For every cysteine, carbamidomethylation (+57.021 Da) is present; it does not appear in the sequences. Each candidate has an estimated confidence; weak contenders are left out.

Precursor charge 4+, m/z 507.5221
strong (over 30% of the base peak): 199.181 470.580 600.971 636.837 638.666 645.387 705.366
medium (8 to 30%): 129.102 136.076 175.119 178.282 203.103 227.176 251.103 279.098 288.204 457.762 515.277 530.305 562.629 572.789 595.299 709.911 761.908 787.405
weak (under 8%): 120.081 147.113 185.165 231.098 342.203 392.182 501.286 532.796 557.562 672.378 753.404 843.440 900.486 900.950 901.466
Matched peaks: [(136.076, "Y immonium"), (175.119, "y1"), (199.181, "a2"), (227.176, "b2"), (251.103, "internal-DY-CO"), (279.098, "internal-DY"), (288.204, "y2"), (342.203, "b3"), (392.182, "internal-IDY"), (457.762, "y7(2+)"), (470.580, "y11(3+)"), (515.277, "y8(2+)"), (562.629, "y13(3+)"), (572.789, "y9(2+)"), (600.971, "y14(3+)"), (636.837, "y10(2+)"), (638.666, "y15(3+)"), (705.366, "y11(2+)"), (761.908, "y12(2+)"), (843.440, "y13(2+)"), (900.950, "y14(2+)")]
ID: LIDYIHKDDNVQRELR [99%]
PTMs: none | Molecular formula: C88H143N27O28 | Theoretical neutral mass: 2026.0596 Da | Error: -0.1 ppm | Share of listed intensity explained: 73% | Backbone bonds with an ion: 11 of 15 | Protein: Piwi-like protein 1 (Piwil1, Q9JMB7) | Protein positions: 425-440 | Measured neutral mass: 2026.059 Da | Residues the ladder does not order: N10-E14

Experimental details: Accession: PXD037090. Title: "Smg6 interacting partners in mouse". Organism: Mus musculus. Sample details: material: chromatoid body from testis; genotype: control (Smg6 floxed, Ngn3-Cre negative); extract: DDX4 immunoprecipitation (chromatoid body isolation). Proteins were proteolysed with trypsin. The peptide ions were fragmented by HCD; the mass spectrometer was LTQ Orbitrap Elite.